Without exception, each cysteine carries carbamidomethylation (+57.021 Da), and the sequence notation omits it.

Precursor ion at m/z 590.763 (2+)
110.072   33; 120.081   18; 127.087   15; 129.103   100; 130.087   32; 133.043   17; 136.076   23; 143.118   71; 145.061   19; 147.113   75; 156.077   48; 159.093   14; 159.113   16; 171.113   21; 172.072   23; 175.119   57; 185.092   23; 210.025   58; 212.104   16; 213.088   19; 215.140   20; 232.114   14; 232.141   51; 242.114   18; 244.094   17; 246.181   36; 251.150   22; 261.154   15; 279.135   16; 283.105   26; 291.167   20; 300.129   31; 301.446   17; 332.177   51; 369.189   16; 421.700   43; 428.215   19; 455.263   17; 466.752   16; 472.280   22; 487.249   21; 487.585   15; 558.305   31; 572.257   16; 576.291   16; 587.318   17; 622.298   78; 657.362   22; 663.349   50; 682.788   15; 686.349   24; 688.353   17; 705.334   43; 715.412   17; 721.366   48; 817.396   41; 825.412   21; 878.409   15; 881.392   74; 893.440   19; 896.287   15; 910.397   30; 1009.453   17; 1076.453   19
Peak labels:
175.119 → y1
232.141 → y2
622.298 → y5
721.366 → y6
881.392 → y7
1009.453 → y8
172.072 → b2
300.129 → b3
283.105 → b3-NH3
133.043 → Imm-C(cam)
Top hit: NGQCVNM[Dioxidation]IGR
P(correct): 85%
PTMs: dioxidation on M7
Chemical formula: C44H77N17O17S2
Backbone bonds with an ion: 6 of 9
Protein: Fibrillin-1 (fbn1, A0AC58HW06)
Residues: 1208-1217
Species: Danio rerio
Precursor neutral mass: 1179.511 Da
Order not fixed by the main ion series: N1-G2, N6-I8

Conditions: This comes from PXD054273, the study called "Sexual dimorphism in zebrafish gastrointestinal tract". Sample organism: Danio rerio. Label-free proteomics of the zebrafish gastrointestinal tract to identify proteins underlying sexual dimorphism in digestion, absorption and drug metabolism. Conditions of this sample: material: gastrointestinal tract. Protein cleavage by trypsin. MS instrument: Q Exactive HF | fragmentation: HCD.